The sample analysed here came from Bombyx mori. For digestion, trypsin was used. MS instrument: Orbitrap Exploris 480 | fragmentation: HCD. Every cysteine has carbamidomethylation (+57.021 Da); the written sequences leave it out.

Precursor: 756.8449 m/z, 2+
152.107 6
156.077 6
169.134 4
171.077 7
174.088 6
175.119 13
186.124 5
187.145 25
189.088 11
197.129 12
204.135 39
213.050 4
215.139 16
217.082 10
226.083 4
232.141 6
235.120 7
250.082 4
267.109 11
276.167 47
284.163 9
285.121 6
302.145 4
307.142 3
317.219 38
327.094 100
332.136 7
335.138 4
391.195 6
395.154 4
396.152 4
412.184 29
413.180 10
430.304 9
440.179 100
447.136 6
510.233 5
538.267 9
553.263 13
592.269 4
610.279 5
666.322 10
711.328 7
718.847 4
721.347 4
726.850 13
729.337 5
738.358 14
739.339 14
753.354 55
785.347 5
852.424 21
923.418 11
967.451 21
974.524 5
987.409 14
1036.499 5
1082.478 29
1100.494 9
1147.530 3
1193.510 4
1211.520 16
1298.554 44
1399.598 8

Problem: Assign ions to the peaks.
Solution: 175.12 (y_1 +R), 276.17 (y_2 +T), 391.20 (y_3 +D), 538.27 (y_4 +F), 666.32 (y_5 +Q), 753.35 (y_6 +S), 852.42 (y_7 +V), 967.45 (y_8 +D), 1082.48 (y_9 +D), 1211.52 (y_10 +E), 1298.55 (y_11 +S), 1399.60 (y_12 +T), 215.14 (b_2 +LT), 1193.51 (y_10-H2O), 197.13 (b_2-H2O), 284.16 (b_3-H2O), 187.15 (a_2), 447.14 (int SEDD)

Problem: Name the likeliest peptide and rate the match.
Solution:
#1 LTSEDDVSQFDTR	confident, 99%

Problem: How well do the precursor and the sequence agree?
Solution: The computed m/z is 756.8443; the error is therefore +0.8 ppm.

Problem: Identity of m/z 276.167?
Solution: That peak, m/z 276.167, is y_2: the last 2 residues (TR), charge 1+.

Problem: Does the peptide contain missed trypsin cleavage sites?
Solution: None.